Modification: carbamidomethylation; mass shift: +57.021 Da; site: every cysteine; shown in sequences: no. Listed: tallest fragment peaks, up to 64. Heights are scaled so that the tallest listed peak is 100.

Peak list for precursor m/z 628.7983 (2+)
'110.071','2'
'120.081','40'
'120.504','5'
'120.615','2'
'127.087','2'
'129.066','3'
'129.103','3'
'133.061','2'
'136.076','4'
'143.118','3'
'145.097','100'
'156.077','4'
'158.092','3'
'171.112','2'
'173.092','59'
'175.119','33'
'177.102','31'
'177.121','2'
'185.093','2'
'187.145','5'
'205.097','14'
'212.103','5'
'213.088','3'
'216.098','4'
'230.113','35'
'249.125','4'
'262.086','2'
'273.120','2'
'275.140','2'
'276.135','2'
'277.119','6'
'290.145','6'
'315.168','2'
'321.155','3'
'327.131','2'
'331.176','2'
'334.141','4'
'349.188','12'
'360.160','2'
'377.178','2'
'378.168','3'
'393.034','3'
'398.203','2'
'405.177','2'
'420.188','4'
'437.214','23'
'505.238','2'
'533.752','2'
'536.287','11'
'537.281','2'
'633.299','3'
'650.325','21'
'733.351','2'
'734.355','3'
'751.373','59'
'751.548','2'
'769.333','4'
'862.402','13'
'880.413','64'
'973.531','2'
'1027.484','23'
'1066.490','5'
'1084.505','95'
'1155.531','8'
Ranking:
1) TAGFETNVFDR, probability 99%
PTMs: none
Theoretical neutral mass: 1255.5833 Da
Cleavages seen: 10 of 10
Source protein: Low-density lipoprotein receptor-related protein 2 (LRP2, P98164)
Taxon: Homo sapiens
Neutral mass: 1255.582 Da
Cleavage: one end was not made by the enzyme
Order not fixed by the main ion series: none
Ion assignments: 175.119 is y1, 290.145 is y2, 437.214 is y3, 536.287 is y4, 650.325 is y5, 751.373 is y6, 880.413 is y7, 1027.484 is y8, 1084.505 is y9, 1155.531 is y10, 173.092 is b2, 230.113 is b3, 377.178 is b4, 158.092 is y1-NH3, 273.120 is y2-NH3, 420.188 is y3-NH3, 633.299 is y5-NH3, 862.402 is y7-H2O, 505.238 is y8-H2O++, 1066.490 is y9-H2O, 533.752 is y9-H2O++, 212.103 is b3-H2O, 145.097 is a2, 349.188 is a4, 129.066 is int(AG), 177.102 is int(GF-CO), 205.097 is int(GF), 216.098 is int(TN), 249.125 is int(FE-CO), 276.135 is int(AGF), 277.119 is int(FE), 315.168 is int(TNV), 334.141 is int(GFE), 378.168 is int(FET), 405.177 is int(AGFE), 120.081 is F immonium

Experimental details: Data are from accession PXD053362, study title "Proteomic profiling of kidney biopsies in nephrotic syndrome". Species of origin: Homo sapiens. Conditions of this sample: material: laser-microdissected kidney biopsy tissue (FFPE); clinical group: idiopathic nephrotic syndrome. Peptides were produced with trypsin as the protease. Mass spectrometer: Orbitrap Exploris 480. Fragmentation method: HCD.